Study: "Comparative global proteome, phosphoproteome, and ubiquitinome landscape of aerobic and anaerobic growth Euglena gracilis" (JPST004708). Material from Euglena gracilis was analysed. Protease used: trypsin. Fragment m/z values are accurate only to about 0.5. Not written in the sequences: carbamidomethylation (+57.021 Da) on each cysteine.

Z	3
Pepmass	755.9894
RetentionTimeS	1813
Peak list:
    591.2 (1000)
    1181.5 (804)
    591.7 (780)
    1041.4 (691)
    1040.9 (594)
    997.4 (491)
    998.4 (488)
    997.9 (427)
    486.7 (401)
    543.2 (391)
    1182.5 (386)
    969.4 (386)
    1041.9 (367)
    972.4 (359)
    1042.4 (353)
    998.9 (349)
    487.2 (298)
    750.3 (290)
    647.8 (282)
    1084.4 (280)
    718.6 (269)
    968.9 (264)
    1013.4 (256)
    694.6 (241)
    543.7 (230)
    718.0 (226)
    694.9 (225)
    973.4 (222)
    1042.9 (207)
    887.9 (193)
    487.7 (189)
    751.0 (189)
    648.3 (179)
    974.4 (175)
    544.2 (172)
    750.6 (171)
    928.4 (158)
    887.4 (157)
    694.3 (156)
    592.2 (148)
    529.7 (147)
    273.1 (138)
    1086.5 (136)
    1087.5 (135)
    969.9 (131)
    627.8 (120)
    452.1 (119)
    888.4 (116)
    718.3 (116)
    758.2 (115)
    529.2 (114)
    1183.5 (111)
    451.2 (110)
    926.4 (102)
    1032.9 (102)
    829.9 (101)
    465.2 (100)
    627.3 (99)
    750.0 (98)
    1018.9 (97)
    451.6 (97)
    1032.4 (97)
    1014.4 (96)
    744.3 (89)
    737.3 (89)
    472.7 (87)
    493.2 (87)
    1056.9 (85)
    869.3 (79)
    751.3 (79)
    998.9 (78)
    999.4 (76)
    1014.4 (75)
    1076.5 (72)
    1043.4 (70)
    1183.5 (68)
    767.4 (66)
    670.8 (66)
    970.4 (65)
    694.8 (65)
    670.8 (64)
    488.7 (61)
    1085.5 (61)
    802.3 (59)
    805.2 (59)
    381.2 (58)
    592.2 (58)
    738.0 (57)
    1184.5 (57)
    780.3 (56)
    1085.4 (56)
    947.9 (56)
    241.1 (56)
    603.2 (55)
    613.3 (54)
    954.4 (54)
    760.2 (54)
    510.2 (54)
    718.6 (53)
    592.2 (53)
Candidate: no confident match